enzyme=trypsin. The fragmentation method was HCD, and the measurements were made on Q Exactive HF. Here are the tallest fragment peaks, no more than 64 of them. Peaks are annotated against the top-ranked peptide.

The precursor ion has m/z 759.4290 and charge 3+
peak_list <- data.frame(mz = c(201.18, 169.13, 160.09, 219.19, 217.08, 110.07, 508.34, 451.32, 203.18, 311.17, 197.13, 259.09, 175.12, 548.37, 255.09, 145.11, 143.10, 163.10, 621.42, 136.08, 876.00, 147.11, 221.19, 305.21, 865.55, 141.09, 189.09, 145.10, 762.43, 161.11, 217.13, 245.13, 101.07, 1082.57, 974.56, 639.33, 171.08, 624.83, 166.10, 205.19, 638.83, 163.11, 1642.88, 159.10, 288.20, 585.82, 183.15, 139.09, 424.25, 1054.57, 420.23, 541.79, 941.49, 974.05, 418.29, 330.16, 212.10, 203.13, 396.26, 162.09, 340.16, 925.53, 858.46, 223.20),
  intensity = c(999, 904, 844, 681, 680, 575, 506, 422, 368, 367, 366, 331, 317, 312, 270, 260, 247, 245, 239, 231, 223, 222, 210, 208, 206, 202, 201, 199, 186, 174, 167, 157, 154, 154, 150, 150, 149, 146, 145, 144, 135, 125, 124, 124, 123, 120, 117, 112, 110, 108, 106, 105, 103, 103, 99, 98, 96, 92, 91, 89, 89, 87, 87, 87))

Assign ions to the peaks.
451.32 [y1 +K(itraq8)]; 508.34 [y2 +G]; 621.42 [y3 +I]; 865.55 [y5 +PF]; 762.43 [y10++]; 876.00 [y12++ +NI]; 925.53 [y13++ +V]; 974.05 [y14++ +P]; 217.08 [b2 +TD]; 330.16 [b3 +I]; 1054.57 [b9-H2O]; 189.09 [a2]; 311.17 [PVN internal]; 340.16 [PNQ internal]; 424.25 [IPVN internal]; 101.07 [Imm-Q]; 136.08 [Imm-Y]; 305.21 [intact tag]

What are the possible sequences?
TDIPVNIYRPNQPFIGK(itraq8) - 99%

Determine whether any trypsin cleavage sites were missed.
Zero missed sites.

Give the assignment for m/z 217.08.
The ion b2 accounts for m/z 217.08: the first 2 residues (TD), charge 1+.

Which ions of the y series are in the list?
y1, y2, y3, y5, y10, y12, y13 and y14.

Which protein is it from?
Ferredoxin--NADP reductase (petH, B0JT35), residues 108 to 124.